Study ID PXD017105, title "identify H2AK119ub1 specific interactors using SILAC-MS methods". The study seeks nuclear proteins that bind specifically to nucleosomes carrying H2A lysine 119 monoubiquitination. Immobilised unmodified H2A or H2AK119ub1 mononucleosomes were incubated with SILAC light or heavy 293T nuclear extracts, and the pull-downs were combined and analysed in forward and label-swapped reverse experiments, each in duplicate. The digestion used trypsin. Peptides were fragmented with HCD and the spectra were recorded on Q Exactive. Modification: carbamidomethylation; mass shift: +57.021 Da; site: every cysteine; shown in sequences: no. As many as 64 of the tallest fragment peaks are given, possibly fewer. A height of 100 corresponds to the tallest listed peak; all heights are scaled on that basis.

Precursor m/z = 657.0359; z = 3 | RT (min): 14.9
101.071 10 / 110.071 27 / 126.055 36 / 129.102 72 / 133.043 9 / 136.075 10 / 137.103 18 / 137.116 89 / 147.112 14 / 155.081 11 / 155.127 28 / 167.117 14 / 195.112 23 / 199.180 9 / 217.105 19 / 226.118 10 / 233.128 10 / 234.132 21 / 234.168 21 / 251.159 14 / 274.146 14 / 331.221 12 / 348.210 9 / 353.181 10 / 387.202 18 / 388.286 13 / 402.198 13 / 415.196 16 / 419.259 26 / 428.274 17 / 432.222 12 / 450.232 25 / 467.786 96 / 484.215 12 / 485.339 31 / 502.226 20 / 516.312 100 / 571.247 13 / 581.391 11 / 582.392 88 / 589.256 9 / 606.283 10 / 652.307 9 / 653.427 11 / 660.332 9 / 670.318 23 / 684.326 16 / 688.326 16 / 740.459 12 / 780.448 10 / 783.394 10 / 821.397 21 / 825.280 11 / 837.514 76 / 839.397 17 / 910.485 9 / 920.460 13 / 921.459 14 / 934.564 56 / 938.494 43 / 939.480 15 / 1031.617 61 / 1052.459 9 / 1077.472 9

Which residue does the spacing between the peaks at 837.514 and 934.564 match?
Delta = 97.050; match: proline (P) (residue mass 97.053).

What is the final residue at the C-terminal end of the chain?
It is lysine (K).

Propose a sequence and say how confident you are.
NK(+8)PGPYSSVPPPSAPPPK(+8)K(+8)
ID confidence: confident, 99%

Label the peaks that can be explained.
y1 at 155.127 | y3 at 388.286 | y4 at 485.339 | y5 at 582.392 | y6 at 653.427 | y7 at 740.459 | y8 at 837.514 | y8++ at 419.259 | y9 at 934.564 | y9++ at 467.786 | y10 at 1031.617 | y10++ at 516.312 | b2 at 251.159 | b3 at 348.210 | y1-H2O at 137.116 | b2-NH3 at 234.132 | b8-H2O at 821.397 | b9-H2O at 920.460 | b9-NH3 at 921.459 | int PG at 155.081 | int PP-CO at 167.117 | int PP at 195.112 | int K(+8)P at 234.168 | int PPK(+8) at 331.221 | int PPSA at 353.181 | int PGPY at 415.196 | int PPPK(+8) at 428.274 | int PPPSA at 450.232 | int PGPYS at 502.226 | int PGPYSS at 589.256 | Imm-Y at 136.075